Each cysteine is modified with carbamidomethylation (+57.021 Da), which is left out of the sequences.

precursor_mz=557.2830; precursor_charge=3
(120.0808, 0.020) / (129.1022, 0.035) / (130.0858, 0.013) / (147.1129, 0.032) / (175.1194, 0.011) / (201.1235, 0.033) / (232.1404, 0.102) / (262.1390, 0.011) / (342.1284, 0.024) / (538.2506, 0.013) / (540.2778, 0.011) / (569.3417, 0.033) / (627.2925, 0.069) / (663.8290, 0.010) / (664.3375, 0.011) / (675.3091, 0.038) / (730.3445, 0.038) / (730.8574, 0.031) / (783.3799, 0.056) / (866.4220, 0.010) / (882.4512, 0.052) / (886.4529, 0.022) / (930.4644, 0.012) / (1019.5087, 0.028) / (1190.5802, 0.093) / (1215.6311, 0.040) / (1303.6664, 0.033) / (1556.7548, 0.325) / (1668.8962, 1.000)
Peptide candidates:
1) IPDEPVHVGVPHMDK | 0.99
Modified residues: none
Calculated monoisotopic mass: 1668.8294 Da
Bond coverage: 8 of 14
Order taken from the database: P2-E4, P5-V6, G9-V10, P11-M13
Fragment ions:
y14: 1556.7548
y5: 627.2925
y7: 783.3799
y8: 882.4512
y11: 1215.6311
int(PDEPVH): 675.3091
y1-H2O: 129.1022
y1: 147.1129
y9: 1019.5087
int(PDE): 342.1284
int(PDEPV): 538.2506
y1-NH3: 130.0858
y2: 262.1390
y12-H2O 2+: 663.8290

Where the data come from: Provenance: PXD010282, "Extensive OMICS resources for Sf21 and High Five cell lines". Species in the dataset: Spodoptera frugiperda and Trichoplusia ni. Recorded for this sample: strain: High Five; material: cells; extract: tryptic peptides, high pH reversed-phase prefractionated; method: MaxQuant Andromeda peak list, HCD FTMS. Peptides were generated by digestion with trypsin. Fragment peaks have been charge-reduced to 1+ wherever their charge could be determined.